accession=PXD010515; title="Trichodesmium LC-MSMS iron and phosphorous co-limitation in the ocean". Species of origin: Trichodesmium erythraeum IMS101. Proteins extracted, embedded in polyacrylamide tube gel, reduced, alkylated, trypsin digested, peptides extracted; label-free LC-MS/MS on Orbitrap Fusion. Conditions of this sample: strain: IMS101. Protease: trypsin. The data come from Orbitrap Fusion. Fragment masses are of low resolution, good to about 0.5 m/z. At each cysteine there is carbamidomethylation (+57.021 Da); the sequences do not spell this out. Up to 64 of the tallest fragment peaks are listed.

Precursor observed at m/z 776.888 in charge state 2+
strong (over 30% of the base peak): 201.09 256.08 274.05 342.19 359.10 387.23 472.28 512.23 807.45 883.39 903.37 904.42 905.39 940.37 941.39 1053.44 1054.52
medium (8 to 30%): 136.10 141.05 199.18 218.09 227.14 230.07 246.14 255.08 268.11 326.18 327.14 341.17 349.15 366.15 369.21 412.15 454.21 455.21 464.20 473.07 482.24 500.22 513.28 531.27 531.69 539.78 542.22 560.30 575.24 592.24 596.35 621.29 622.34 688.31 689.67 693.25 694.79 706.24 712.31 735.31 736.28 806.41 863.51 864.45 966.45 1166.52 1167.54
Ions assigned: 218.09: y2, 349.15: y3, 512.23: y4, 712.31: y6, 883.39: y8, 940.37: y9, 1053.44: y10, 1166.52: y11, 274.05: b3, 387.23: b4, 500.22: b5, 201.09: y2-17, 141.05: b2-18, 256.08: b3-18, 369.21: b4-18, 482.24: b5-18, 246.14: a3, 472.28: a5, 136.10: Imm-Y, 513.28: y4 13C, 941.39: y9 13C, 1054.52: y10 13C
Rank 1: GTDIILGGNAEYMAK
Conf.: near certain
Calculated mass: 1551.7603 Da; Cleavages seen: 9 of 14; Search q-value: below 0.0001; Observed mass: 1551.761 Da